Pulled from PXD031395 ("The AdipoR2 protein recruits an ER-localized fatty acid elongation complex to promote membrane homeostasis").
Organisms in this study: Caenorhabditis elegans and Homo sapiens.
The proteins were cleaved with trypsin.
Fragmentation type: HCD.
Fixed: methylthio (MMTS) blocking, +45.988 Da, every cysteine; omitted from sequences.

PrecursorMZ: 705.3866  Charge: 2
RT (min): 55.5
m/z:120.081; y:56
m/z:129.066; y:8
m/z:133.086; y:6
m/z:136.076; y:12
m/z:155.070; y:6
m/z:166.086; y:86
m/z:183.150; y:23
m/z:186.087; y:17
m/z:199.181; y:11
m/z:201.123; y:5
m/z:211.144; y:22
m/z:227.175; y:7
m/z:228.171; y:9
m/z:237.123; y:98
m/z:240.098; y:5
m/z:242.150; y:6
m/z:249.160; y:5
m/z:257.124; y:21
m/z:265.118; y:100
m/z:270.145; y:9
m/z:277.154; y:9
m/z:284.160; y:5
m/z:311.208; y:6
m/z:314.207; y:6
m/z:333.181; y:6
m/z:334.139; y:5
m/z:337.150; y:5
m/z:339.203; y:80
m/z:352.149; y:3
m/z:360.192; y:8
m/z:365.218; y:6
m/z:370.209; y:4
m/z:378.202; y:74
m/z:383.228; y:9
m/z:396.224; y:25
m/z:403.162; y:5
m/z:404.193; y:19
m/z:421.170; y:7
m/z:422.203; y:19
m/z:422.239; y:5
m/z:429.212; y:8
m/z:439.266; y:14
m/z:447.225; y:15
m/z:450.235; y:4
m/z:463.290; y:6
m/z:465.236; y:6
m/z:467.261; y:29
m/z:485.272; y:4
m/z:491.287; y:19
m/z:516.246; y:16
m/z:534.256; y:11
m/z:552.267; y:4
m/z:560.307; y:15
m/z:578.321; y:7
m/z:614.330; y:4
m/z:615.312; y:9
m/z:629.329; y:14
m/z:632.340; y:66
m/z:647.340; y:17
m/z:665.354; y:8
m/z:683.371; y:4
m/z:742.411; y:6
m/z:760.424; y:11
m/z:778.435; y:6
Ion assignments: 166.086 is y1, 237.123 is y2, 422.203 is y4, 632.340 is y6, 265.118 is b2, 378.202 is b3, 491.287 is b4, 578.321 is b5, 665.354 is b6, 778.435 is b7, 404.193 is y4-H2O, 615.312 is y6-NH3, 360.192 is b3-H2O, 560.307 is b5-H2O, 647.340 is b6-H2O, 760.424 is b7-H2O, 463.290 is a4, 129.066 is internal GA, 183.150 is internal IP-CO, 186.087 is internal QG, 199.181 is internal LI-CO, 201.123 is internal IS, 211.144 is internal IP, 227.175 is internal LI, 242.150 is internal LQ, 249.160 is internal YL-CO, 257.124 is internal QGA, 277.154 is internal YL, 314.207 is internal LIS, 339.203 is internal PLQ, 370.209 is internal LQGA, 396.224 is internal PLQG, 467.261 is internal PLQGA, 120.081 is F immonium, 136.076 is Y immonium
Suggested sequence: TYLISSIPLQGAF
Match confidence: near certain
Modified residues: none
Molecular formula: C67H104N14O19
Matched intensity: 82%
Cleavages seen: 9 of 12
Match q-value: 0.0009
Protein match: Prolactin-inducible protein (PIP, P12273)
Position in protein: 70-82
Species: Homo sapiens
Precursor neutral mass: 1408.759 Da
Residues whose order the peaks leave open: T1-Y2, P8-L9, Q10-G11